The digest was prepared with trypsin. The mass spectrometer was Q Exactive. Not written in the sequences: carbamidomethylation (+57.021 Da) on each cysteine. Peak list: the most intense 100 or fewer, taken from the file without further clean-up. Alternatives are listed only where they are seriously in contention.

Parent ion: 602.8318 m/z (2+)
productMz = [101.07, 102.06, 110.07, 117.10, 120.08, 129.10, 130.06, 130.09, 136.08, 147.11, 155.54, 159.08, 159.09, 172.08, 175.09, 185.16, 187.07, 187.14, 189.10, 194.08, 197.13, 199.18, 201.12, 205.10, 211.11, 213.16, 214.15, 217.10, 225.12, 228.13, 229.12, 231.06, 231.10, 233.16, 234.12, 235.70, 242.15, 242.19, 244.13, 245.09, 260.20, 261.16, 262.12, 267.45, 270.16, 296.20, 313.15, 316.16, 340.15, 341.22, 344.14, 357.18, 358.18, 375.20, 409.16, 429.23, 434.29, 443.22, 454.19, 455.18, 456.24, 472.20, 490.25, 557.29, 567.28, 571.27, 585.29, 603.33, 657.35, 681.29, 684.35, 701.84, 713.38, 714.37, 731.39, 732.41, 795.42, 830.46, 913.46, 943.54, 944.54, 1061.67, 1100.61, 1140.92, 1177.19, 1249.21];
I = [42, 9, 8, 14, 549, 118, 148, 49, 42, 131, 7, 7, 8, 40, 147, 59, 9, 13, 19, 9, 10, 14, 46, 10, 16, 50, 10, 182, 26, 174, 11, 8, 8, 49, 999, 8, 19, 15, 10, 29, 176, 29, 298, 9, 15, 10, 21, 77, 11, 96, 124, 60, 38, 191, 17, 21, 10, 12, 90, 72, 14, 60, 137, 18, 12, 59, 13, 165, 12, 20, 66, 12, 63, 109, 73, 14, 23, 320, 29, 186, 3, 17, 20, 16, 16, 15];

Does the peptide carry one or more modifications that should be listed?
No, none.

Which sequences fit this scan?
NFIVQLDDLK (confidence 0.99)

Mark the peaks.
101.07 imm Q; 120.08 imm F; 129.10 y1-H2O; 130.09 y1-NH3; 147.11 y1; 185.16 internal IV-CO; 201.12 internal LD-CO; 213.16 internal IV; 214.15 internal QL-CO; 228.13 internal VQ; 229.12 internal LD; 231.06 internal DD; 233.16 internal FI-CO; 234.12 a2; 242.15 internal QL; 242.19 y2-H2O; 245.09 b2-NH3; 260.20 y2; 261.16 internal FI; 262.12 b2; 341.22 internal IVQ; 344.14 internal LDD; 357.18 b3-H2O; 358.18 b3-NH3; 375.20 b3; 472.20 internal QLDD; 490.25 y4; 713.38 y6-H2O; 714.37 y6-NH3; 731.39 y6; 830.46 y7; 943.54 y8; 944.54 y8 iso1

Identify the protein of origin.
AMP-dependent synthetase/ligase domain-containing protein (HMPREF9195_01413, A0AA87NQJ2, Treponema medium), residues 213 to 222.